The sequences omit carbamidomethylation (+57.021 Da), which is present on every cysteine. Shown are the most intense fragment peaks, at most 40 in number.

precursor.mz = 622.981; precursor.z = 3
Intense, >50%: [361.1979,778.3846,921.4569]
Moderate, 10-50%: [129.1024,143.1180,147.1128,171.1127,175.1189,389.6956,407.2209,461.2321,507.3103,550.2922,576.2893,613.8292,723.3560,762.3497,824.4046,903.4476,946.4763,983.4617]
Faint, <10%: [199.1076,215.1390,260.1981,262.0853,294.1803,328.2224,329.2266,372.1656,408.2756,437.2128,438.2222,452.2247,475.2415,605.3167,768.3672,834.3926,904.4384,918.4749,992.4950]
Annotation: 175.1189: y1 +R, 475.2415: y3 +YH, 576.2893: y4 +T, 723.3560: y5 +F, 824.4046: y6 +T, 921.4569: y7 +P, 461.2321: y7++, 992.4950: y8 +A, 437.2128: b4, 778.3846: b8, 389.6956: b8++, 438.2222: b9++ +P, 946.4763: b10 +A, 903.4476: y7-H2O, 904.4384: y7-NH3, 452.2247: y7-H2O++, 918.4749: a10, 171.1127: int(PT-CO), 199.1076: int(PT)
Best hit: VEAHLNGGPAPTFTYHR
How sure: very high
Calculated monoisotopic mass: 1865.9173 Da
Share of listed intensity explained: 56%
Cleavages seen: 9 of 16
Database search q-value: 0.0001
Protein match: Glycoside hydrolase family protein 48 (PSYICH_LOCUS4914, A0A9P0CRY6)
Position in protein: 606-622
Taxon: Psylliodes chrysocephalus
Order taken from the database: V1-H4, L5-G8, Y15-H16

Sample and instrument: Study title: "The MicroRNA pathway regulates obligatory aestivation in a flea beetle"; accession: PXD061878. This sample is of Psylliodes chrysocephalus origin. The sample: material: whole body, adult females (pool of 4). The protease used was trypsin. Acquired on Q Exactive with HCD.